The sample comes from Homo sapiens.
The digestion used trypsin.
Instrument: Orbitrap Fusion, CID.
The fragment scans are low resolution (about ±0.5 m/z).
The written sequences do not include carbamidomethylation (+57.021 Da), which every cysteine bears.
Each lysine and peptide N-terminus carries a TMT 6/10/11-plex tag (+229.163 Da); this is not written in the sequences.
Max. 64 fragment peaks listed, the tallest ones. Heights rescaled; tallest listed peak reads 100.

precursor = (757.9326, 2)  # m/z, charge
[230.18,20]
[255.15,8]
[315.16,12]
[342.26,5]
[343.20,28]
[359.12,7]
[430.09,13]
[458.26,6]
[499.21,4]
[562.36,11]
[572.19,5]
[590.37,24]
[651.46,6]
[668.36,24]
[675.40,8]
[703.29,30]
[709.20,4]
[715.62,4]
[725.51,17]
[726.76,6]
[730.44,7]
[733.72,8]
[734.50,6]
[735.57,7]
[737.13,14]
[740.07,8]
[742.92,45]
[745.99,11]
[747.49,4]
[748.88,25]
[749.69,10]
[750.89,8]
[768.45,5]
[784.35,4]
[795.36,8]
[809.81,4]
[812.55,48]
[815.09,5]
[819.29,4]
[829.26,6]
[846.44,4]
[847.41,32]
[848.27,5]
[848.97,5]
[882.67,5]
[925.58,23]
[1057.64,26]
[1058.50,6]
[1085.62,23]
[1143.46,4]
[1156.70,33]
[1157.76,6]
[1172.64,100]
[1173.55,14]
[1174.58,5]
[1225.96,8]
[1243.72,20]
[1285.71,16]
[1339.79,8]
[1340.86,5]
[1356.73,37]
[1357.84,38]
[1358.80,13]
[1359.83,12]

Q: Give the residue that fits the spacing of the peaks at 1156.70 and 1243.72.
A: The gap amounts to 87.02; the matching residue is serine (S) at residue mass 87.03.

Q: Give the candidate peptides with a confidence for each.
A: LSCIGSPIVSPR, probability 99%

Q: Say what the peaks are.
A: y2-NH3 at 255.15 | a1 at 315.16 | y3-NH3 at 342.26 | b1 at 343.20 | y3 at 359.12 | y4 at 458.26 | a3 at 562.36 | b3-H2O at 572.19 | b3 at 590.37 | y6-NH3 at 651.46 | y6 at 668.36 | a4 at 675.40 | b4 at 703.29 | p-H2O++ at 748.88 | y8 at 812.55 | b6 at 847.41 | b6 M+1 at 848.27 | y9 at 925.58 | b8 at 1057.64 | b8 M+1 at 1058.50 | y10 at 1085.62 | b9 at 1156.70 | b9 M+1 at 1157.76 | y11 at 1172.64 | y11 M+1 at 1173.55 | b10 at 1243.72

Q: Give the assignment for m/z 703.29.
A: Ion: b4. m/z: 703.29. Corresponds to the first 4 residues (LSCI), charge 1+.

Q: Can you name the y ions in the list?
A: y3, y4, y6, y8, y9, y10 and y11.

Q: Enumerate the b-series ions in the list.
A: b1, b3, b4, b6, b8, b9 and b10.